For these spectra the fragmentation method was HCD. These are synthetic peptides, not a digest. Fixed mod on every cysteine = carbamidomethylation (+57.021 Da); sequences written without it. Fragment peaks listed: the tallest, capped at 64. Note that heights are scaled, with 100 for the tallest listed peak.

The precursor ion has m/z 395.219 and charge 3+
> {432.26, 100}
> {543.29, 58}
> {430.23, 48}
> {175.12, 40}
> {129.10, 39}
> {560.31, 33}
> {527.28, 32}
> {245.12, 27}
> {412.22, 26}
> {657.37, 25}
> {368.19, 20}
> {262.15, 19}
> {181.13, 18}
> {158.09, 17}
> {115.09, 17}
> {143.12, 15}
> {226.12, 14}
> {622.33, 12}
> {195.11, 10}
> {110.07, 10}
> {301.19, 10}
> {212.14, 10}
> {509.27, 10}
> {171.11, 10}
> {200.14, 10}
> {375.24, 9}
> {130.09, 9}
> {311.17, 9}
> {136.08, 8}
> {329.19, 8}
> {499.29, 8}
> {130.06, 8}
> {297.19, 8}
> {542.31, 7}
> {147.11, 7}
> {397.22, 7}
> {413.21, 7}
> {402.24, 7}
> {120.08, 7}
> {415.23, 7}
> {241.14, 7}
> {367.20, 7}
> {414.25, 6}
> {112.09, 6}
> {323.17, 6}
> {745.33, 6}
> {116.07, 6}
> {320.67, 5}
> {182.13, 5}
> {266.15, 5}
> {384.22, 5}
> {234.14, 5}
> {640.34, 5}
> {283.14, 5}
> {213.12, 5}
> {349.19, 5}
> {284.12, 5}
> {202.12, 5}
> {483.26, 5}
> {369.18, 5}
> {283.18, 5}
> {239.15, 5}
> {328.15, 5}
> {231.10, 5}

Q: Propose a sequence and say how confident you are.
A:
- KATEPPQGLSR: secure, 99%

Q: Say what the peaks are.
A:
- y4, 432.26
- y5-NH3, 543.29
- b4, 430.23
- y1, 175.12
- y5, 560.31
- b5, 527.28
- y2-NH3, 245.12
- b4-H2O, 412.22
- y6, 657.37
- y2, 262.15
- y1-NH3, 158.09
- internal GL-CO, 143.12
- internal PQ, 226.12
- internal PP, 195.11
- b3, 301.19
- b5-H2O, 509.27
- internal GL, 171.11
- b2, 200.14
- y3, 375.24
- y6^2+, 329.19
- a5, 499.29
- y5-H2O, 542.31
- a4, 402.24
- y4-NH3, 415.23
- y4-H2O, 414.25
- Imm-R-NH3, 112.09
- internal PPQ, 323.17
- y6-NH3^2+, 320.67
- b2-H2O, 182.13
- y6-NH3, 640.34
- internal PQG, 283.14
- internal PQGLS, 483.26
- b3-H2O, 283.18
- internal TEP, 328.15
- internal TE, 231.10

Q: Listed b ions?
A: b2, b3, b4 and b5.

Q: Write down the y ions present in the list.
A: y1, y2, y3, y4, y5 and y6.

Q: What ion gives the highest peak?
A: m/z 432.26 = y4; the last 4 residues (GLSR), charge 1+.

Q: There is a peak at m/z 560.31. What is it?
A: At m/z 560.31: y5, corresponding to the last 5 residues (QGLSR), charge 1+.